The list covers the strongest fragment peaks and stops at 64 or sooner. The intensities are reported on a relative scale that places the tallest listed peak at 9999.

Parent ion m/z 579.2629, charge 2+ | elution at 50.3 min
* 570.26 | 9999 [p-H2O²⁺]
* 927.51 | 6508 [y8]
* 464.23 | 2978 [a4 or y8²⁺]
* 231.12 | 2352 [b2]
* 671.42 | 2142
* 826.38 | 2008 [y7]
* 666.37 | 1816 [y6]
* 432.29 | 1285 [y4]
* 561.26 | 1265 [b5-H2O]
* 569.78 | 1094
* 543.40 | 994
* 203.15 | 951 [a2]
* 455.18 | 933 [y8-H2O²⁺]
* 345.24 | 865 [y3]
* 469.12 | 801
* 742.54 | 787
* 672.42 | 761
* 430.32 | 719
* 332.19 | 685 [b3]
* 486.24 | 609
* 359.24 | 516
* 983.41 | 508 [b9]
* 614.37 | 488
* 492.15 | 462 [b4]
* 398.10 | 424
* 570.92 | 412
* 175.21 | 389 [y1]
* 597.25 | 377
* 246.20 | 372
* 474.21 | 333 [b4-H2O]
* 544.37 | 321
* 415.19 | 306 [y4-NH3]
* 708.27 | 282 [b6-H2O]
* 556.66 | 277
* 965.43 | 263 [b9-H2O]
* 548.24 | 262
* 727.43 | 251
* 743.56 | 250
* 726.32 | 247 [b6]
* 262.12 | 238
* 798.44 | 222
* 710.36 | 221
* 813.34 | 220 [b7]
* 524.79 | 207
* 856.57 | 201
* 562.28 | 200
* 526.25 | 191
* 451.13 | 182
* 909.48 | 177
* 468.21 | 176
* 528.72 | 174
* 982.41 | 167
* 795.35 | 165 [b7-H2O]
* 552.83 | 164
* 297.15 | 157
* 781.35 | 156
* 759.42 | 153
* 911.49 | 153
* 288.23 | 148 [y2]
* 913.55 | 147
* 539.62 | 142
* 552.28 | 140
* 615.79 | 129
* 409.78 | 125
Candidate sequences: {"TETC(cam)SFSGLR": "firm"}
PTMs: carbamidomethylation on C4; Formula: C47H76N14O18S; Theoretical neutral mass: 1156.5183 Da; Precursor mass error: -6.1 ppm; Intensity explained: 69%; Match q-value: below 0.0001; Organism: Prymnesium parvum; Measured neutral mass: 1156.511 Da; Order not shown by the fragments: T1-E2, S5-F6

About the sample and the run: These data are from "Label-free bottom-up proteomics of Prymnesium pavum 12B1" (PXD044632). The sample analysed here came from Prymnesium parvum. Protease: trypsin. The fragmentation method was CID, and the measurements were made on Orbitrap Fusion. Fragments were measured at unit resolution, so match them within 0.5 m/z.